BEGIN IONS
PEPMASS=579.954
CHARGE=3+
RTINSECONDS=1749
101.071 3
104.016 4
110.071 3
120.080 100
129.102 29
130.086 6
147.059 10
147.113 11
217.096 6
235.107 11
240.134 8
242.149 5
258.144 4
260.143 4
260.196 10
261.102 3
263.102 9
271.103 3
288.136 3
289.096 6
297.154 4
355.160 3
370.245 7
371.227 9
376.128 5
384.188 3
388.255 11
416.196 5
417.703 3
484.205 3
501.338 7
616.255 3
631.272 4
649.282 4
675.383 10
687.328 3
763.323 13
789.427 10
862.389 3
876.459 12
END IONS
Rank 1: FDEKENVSNC(pam)IQLK
Estimated confidence: high, 90%
PTMs: propionamide on C10
Molecular formula: C74H120N20O26S
Theoretical neutral mass: 1736.8403 Da
Backbone bonds with an ion: 10 of 13
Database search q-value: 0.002
Protein: Malignant T-cell-amplified sequence 1 (MCTS1, Q9ULC4)
Peaks accounted for: 101.071 imm Q, 120.080 imm F, 129.102 y1-H2O, 130.086 y1-NH3, 147.113 y1, 235.107 a2, 240.134 internal-EK-H2O, 242.149 internal-IQ, 258.144 internal-EK, 260.143 internal-C(pam)I-CO, 260.196 y2, 261.102 internal-NC(pam)-CO, 263.102 b2, 288.136 internal-C(pam)I, 289.096 internal-NC(pam), 370.245 y3-H2O, 371.227 y3-NH3, 376.128 internal-SNC(pam), 388.255 y3, 416.196 internal-C(pam)IQ, 501.338 y4, 631.272 b5-H2O, 649.282 b5, 675.383 y5, 763.323 b6, 789.427 y6, 862.389 b7, 876.459 y7

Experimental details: Sample from Homo sapiens. Digestion protease: trypsin. The peptide ions were fragmented by HCD; the mass spectrometer was LTQ Orbitrap Velos.